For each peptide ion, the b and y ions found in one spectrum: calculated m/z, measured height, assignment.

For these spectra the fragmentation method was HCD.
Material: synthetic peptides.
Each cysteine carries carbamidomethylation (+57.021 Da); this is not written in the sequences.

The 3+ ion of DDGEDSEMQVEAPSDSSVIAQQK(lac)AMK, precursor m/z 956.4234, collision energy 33
(147.113) 30 "y1"
(349.190) 27 "y3"
(417.125) 15 "b4"
(532.152) 15 "b5"
(677.365) 23 "y5"
(748.227) 24 "b7"
(805.424) 33 "y6"
(876.461) 72 "y7"
(989.545) 100 "y8"
(1007.326) 22 "b9"
(1088.613) 18 "y9"
(1106.394) 18 "b10"
(1306.474) 22 "b12"
(1561.789) 19 "y14"

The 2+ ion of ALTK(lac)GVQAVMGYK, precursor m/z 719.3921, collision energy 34
(147.113) 4 "y1"
(185.128) 2 "b2"
(310.176) 2 "y2"
(367.198) 1 "y3"
(448.239) 1 "y8^2+"
(498.238) 2 "y4"
(646.339) 100 "b12^2+"
(668.344) 1 "y6"
(796.402) 1 "y7"
(895.471) 1 "y8"
(952.492) 6 "y9"
(1152.608) 1 "y10"
(1253.656) 1 "y11"
(1291.672) 2 "b12"

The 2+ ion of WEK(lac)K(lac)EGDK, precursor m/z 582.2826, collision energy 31
(147.113) 38 "y1"
(262.140) 14 "y2"
(316.129) 15 "b2"
(319.161) 40 "y3"
(324.664) 1 "y5^2+"
(358.684) 1 "b4^2+"
(424.722) 8 "y6^2+"
(448.204) 32 "y4"
(489.243) 3 "y7^2+"
(516.245) 17 "b3"
(648.320) 55 "y5"
(716.361) 3 "b4"
(848.436) 100 "y6"
(977.479) 79 "y7"
(1017.452) 4 "b7"

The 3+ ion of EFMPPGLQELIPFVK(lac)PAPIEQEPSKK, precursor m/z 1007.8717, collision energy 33
(147.113) 4 "y1"
(275.208) 2 "y2"
(277.118) 32 "b2"
(408.159) 2 "b3"
(459.293) 23 "y4"
(528.290) 22 "y9^2+"
(563.809) 3 "y10^2+"
(588.335) 3 "y5"
(612.335) 8 "y11^2+"
(712.393) 7 "y12^2+"
(716.394) 5 "y6"
(772.370) 4 "b7"
(845.436) 9 "y7"
(883.988) 3 "y15^2+"
(958.520) 2 "y8"
(1055.573) 43 "y9"
(1126.610) 6 "y10"
(1142.555) 5 "b10"
(1223.663) 100 "y11"
(1255.639) 8 "b11"
(1307.728) 12 "y23^2+"
(1423.779) 12 "y12"
(1522.848) 4 "y13"
(1766.969) 16 "y15"

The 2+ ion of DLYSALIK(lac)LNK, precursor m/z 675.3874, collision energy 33
(147.113) 39 "y1"
(229.118) 87 "b2"
(261.156) 34 "y2"
(374.240) 38 "y3"
(392.182) 64 "b3"
(400.766) 2 "y6^2+"
(479.214) 4 "b4"
(550.251) 7 "b5"
(574.356) 68 "y4"
(663.335) 7 "b6"
(687.440) 59 "y5"
(776.419) 2 "b7"
(800.524) 56 "y6"
(871.561) 52 "y7"
(958.593) 100 "y8"
(976.535) 2 "b8"
(1121.656) 39 "y9"

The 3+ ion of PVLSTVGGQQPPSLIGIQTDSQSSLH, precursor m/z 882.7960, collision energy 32
(156.077) 77 "y1"
(197.128) 26 "b2"
(310.213) 21 "b3"
(356.193) 12 "y3"
(397.245) 16 "b4"
(443.225) 12 "y4"
(571.283) 3 "y5"
(597.361) 10 "b6"
(658.315) 14 "y6"
(773.342) 37 "y7"
(839.462) 22 "b9"
(840.434) 22 "y16^2+"
(874.390) 85 "y8"
(967.521) 100 "b10"
(1002.449) 7 "y9"
(1172.554) 80 "y11"
(1285.638) 20 "y12"